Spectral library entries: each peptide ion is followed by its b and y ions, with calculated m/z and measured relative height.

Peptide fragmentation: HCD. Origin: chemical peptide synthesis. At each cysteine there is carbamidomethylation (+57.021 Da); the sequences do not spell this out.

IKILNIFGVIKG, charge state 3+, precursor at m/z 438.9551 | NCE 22
204.1343 = 11 <y2>
242.1863 = 8 <b2>
291.7023 = 4 <b5²⁺>
310.6920 = 32 <y6²⁺>
317.2183 = 12 <y3>
348.2444 = 10 <b6²⁺>
367.2340 = 3 <y7²⁺>
416.2867 = 7 <y4>
421.7786 = 2 <b7²⁺>
468.3544 = 3 <b4>
473.3082 = 100 <y5>
582.3973 = 22 <b5>
601.3870 = 7 <y11²⁺>
620.3766 = 50 <y6>
695.4814 = 57 <b6>
733.4607 = 3 <y7>
847.5036 = 3 <y8>
998.6397 = 3 <b9>

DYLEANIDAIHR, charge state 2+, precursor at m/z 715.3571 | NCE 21
175.1190 = 20 <y1>
279.0975 = 76 <b2>
312.1779 = 41 <y2>
392.1816 = 54 <b3>
425.2619 = 15 <y3>
455.2487 = 8 <y8²⁺>
496.2990 = 31 <y4>
519.7700 = 38 <y9²⁺>
521.2242 = 43 <b4>
576.3120 = 100 <y10²⁺>
592.2613 = 26 <b5>
611.3260 = 61 <y5>
657.8437 = 30 <y11²⁺>
724.4100 = 36 <y6>
819.3883 = 26 <b7>
838.4530 = 75 <y7>
909.4901 = 93 <y8>
934.4153 = 9 <b8>
1005.4524 = 8 <b9>
1038.5327 = 73 <y9>
1118.5364 = 7 <b10>
1151.6167 = 17 <y10>
1255.5953 = 13 <b11>

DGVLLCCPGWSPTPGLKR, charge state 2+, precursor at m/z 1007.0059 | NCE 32
173.0557 = 3 <b2>
175.1190 = 17 <y1>
272.1241 = 78 <b3>
303.2139 = 5 <y2>
385.2082 = 37 <b4>
416.2980 = 1 <y3>
473.3195 = 2 <y4>
498.2922 = 16 <b5>
570.3722 = 34 <y5>
598.3328 = 7 <y11²⁺>
658.3229 = 6 <b6>
671.4199 = 2 <y6>
678.3481 = 7 <y12²⁺>
758.3634 = 7 <y13²⁺>
768.4727 = 38 <y7>
814.9055 = 6 <y14²⁺>
818.3535 = 5 <b7>
855.5047 = 47 <y8>
871.4474 = 7 <y15²⁺>
920.9817 = 1 <y16²⁺>
949.4924 = 5 <y17²⁺>
972.4277 = 1 <b9>
1041.5840 = 10 <y9>
1098.6055 = 11 <y10>
1195.6582 = 100 <y11>
1355.6888 = 34 <y12>
1515.7195 = 40 <y13>
1628.8036 = 15 <y14>
1741.8877 = 3 <y15>

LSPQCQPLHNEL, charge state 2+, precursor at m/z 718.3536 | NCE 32
201.1234 = 17 <b2>
375.1874 = 10 <y3>
512.2463 = 50 <y4>
569.7691 = 9 <y9²⁺>
618.2955 = 100 <y10²⁺>
625.3304 = 7 <y5>
661.8115 = 6 <y11²⁺>
722.3832 = 81 <y6>
850.4418 = 6 <y7>
1010.4724 = 42 <y8>
1138.5310 = 8 <y9>
1235.5837 = 27 <y10>
1322.6157 = 4 <y11>

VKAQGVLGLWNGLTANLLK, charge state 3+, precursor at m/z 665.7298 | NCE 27
147.1128 = 10 <y1>
228.1707 = 7 <b2>
260.1969 = 12 <y2>
373.2809 = 3 <y3>
377.2345 = 8 <b8²⁺>
433.7766 = 5 <b9²⁺>
484.2878 = 9 <b5>
487.3239 = 10 <y4>
526.8162 = 15 <b10²⁺>
558.3610 = 28 <y5>
565.3218 = 15 <y10²⁺>
583.3562 = 13 <b6>
583.8376 = 11 <b11²⁺>
612.3484 = 19 <b12²⁺>
659.4086 = 100 <y6>
696.4403 = 12 <b7>
753.4617 = 24 <b8>
772.4927 = 21 <y7>
829.5142 = 81 <y8>
866.5458 = 81 <b9>
943.5571 = 62 <y9>
1052.6251 = 20 <b10>
1129.6365 = 14 <y10>

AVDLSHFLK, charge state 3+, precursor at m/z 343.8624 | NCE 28
147.1128 = 55 <y1>
171.1128 = 20 <b2>
260.1969 = 17 <y2>
272.6657 = 7 <y4²⁺>
316.1818 = 17 <y5²⁺>
372.7238 = 19 <y6²⁺>
407.2653 = 43 <y3>
430.2372 = 32 <y7²⁺>
544.3242 = 29 <y4>
631.3562 = 100 <y5>
744.4403 = 18 <y6>
859.4672 = 29 <y7>

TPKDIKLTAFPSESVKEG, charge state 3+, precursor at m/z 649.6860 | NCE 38
199.1077 = 38 <b2>
205.0819 = 7 <y2>
327.2027 = 23 <b3>
333.1768 = 100 <y3>
342.2080 = 10 <b6²⁺>
398.7500 = 10 <b7²⁺>
416.7060 = 39 <y8²⁺>
432.2453 = 17 <y4>
442.2296 = 57 <b4>
484.7924 = 11 <b9²⁺>
490.2402 = 5 <y9²⁺>
519.2773 = 23 <y5>
555.3137 = 52 <b5>
558.3266 = 5 <b10²⁺>
648.3199 = 16 <y6>
650.3690 = 14 <b12²⁺>
683.4086 = 24 <b6>
735.3519 = 33 <y7>
796.4927 = 16 <b7>
832.4047 = 65 <y8>
897.5404 = 6 <b8>
968.5775 = 9 <b9>
979.4731 = 10 <y9>
1115.6459 = 13 <b10>

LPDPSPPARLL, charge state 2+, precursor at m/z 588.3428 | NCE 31
132.1019 = 2 <y1>
211.1441 = 7 <b2>
245.1860 = 3 <y2>
326.1711 = 23 <b3>
333.7185 = 47 <y6²⁺>
377.2345 = 3 <y7²⁺>
425.7609 = 43 <y8²⁺>
466.2534 = 4 <b9²⁺>
483.2744 = 3 <y9²⁺>
510.2558 = 4 <b5>
522.7955 = 4 <b10²⁺>
531.8007 = 32 <y10²⁺>
569.3770 = 14 <y5>
666.4297 = 56 <y6>
753.4617 = 17 <y7>
850.5145 = 100 <y8>
965.5414 = 23 <y9>
1062.5942 = 3 <y10>